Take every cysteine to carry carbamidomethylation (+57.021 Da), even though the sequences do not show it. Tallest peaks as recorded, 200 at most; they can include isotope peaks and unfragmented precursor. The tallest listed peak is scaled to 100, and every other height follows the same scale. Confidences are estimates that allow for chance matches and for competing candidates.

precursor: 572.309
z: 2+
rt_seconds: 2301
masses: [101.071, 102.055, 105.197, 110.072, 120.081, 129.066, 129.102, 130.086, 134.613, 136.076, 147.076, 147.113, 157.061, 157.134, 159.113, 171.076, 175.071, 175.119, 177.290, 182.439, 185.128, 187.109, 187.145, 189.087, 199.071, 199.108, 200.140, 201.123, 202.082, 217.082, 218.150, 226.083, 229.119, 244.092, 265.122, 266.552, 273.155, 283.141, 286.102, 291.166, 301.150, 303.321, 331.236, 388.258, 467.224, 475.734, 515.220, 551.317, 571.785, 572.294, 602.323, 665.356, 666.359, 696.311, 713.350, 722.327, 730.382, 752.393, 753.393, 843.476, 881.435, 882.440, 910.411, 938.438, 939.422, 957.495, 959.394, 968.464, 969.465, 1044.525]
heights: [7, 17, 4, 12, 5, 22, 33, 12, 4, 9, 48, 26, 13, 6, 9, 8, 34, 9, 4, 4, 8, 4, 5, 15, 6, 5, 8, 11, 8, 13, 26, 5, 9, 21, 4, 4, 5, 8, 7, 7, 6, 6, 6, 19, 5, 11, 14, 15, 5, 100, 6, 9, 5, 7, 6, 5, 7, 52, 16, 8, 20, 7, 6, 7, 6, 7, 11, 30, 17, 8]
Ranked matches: {"VSNIQNNLNK": "high"}
Elemental formula: C47H82N16O17
Matched intensity: 17%
Backbone bonds with an ion: 6 of 9
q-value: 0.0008
Observed mass: 1142.603 Da
Order not fixed by the main ion series: N6-N9
Marked peaks: imm(Q) 101.071, y1-H2O+ 129.102, y1-NH3+ 130.086, y1+ 147.113, a2+ 159.113, b2+ 187.109, a3+ 273.155, b3-H2O+ 283.141, b3+ 301.150, y5+ 602.323, y6-NH3+ 713.350, y6+ 730.382, y7+ 843.476, y8+ 957.495, y9+ 1044.525

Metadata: Proteins were digested with trypsin. The spectra were recorded with HCD fragmentation.